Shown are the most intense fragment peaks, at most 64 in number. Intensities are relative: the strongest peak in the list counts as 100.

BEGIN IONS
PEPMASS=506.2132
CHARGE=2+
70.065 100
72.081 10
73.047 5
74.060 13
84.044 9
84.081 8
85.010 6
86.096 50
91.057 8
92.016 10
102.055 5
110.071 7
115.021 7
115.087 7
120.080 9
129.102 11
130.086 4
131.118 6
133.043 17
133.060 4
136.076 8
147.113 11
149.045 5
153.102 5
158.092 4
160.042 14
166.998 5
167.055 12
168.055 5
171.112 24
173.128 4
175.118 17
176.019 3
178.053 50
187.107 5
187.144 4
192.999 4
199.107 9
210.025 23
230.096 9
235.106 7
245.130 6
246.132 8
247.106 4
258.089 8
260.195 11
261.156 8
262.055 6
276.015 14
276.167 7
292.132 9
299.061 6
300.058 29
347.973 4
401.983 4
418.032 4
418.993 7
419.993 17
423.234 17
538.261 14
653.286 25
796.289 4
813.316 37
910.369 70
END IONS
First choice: TPC(+57.02)DDFTR (confidence 0.99)
Chemical formula: C41H62N12O16S
Monoisotopic mass: 1010.4127 Da
Precursor mass error: -0.9 ppm
Matched intensity: 45%
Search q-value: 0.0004
Measured neutral mass: 1010.412 Da
Peptide ends: one end was not made by the enzyme
Order taken from the database: none
Peak annotations:
70.065  imm. P
74.060  a1
120.080  imm. F
133.043  imm. C(cam)
158.092  y1-17
171.112  a2
175.118  y1
199.107  b2
230.096  int. PC(+57.02)-28
258.089  int. PC(+57.02)
276.167  y2
423.234  y3
538.261  y4
653.286  y5
796.289  y6-17
813.316  y6
910.369  y7

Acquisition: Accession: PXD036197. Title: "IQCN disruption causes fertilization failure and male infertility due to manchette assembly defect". Sample from Mus musculus. Sample details: strain: C57BL/6J; material: testis; time: 8 weeks of age; extract: calmodulin immunoprecipitation eluate. Cleavage enzyme: trypsin. The instrument in this experiment was Q Exactive HF. Where isotope peaks gave a fragment's charge, it was converted to its singly charged m/z.